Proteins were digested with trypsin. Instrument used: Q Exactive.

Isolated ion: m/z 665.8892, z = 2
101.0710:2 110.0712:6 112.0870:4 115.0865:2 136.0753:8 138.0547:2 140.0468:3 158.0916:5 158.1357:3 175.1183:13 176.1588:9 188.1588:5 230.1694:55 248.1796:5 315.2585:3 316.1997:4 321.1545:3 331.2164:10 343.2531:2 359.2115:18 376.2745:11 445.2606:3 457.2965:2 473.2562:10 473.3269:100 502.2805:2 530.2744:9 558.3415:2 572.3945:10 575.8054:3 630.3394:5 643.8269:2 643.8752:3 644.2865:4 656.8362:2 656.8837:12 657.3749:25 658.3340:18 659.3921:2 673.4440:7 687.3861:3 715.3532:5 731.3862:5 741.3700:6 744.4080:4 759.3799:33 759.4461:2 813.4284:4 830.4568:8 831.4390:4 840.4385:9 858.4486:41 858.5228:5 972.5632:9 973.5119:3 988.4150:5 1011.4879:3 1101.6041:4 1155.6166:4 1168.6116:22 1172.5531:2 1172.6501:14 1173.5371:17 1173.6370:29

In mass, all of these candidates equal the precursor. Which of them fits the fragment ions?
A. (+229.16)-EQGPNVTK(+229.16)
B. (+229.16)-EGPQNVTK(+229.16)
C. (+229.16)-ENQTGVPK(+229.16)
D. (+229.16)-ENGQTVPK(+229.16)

The answer is D. For the b and y ions, the match counts are 3 for A, 3 for B, 9 for C and 12 for D.

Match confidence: high
What each peak is:
y1 +K(+229.16) 376.2745
y2 +P 473.3269
y3 +V 572.3945
y4 +T 673.4440
y6 +GQ 858.5228
y7 +N 972.5632
b1 +(+229.16)-E 359.2115
b2 +N 473.2562
b3 +G 530.2744
b4 +Q 658.3340
b5 +T 759.3799
b6 +V 858.4486
b5-H2O 741.3700
b6-H2O 840.4385
a1 331.2164
a2 445.2606
a3 502.2805
a4 630.3394
a5 731.3862
a6 830.4568
precursor-H2O++ 656.8837
precursor-NH3++ 657.3749
imm. Q 101.0710
whole tag 230.1694